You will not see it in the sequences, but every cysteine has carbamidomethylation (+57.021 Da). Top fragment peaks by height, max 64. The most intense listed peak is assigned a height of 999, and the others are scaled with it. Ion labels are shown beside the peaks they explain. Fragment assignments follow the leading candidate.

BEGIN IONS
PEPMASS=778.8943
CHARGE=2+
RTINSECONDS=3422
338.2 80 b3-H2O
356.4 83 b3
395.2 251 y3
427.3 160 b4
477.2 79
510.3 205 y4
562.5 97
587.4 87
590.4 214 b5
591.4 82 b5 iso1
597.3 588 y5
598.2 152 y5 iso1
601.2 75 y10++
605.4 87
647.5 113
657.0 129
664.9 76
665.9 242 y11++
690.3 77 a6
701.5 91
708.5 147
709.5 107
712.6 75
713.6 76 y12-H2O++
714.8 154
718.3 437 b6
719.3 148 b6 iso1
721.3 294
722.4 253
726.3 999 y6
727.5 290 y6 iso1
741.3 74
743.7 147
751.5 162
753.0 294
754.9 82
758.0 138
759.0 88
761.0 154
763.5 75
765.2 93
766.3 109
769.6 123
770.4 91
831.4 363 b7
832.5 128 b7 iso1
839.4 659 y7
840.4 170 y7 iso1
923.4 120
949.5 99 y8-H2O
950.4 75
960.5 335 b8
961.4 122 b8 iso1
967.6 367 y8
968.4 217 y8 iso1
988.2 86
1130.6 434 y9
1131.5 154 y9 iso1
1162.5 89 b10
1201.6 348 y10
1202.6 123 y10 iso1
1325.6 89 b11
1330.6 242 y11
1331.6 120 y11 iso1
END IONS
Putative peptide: ILEAYQIESDYGR
How sure: 99%
Other possibilities: none found
Intensity explained: 69%
Backbone bonds with an ion: 10 of 12
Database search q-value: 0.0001
Observed mass: 1555.774 Da

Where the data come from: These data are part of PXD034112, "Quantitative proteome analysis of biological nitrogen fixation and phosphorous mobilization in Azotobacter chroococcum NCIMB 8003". Recorded for this sample: organism: Azotobacter chroococcum; strain: NCIMB 8003; material: cells. Protein cleavage by trypsin. Instrument and fragmentation method: Orbitrap Fusion, CID. Low-resolution MS/MS; allow 0.5 m/z on fragment masses.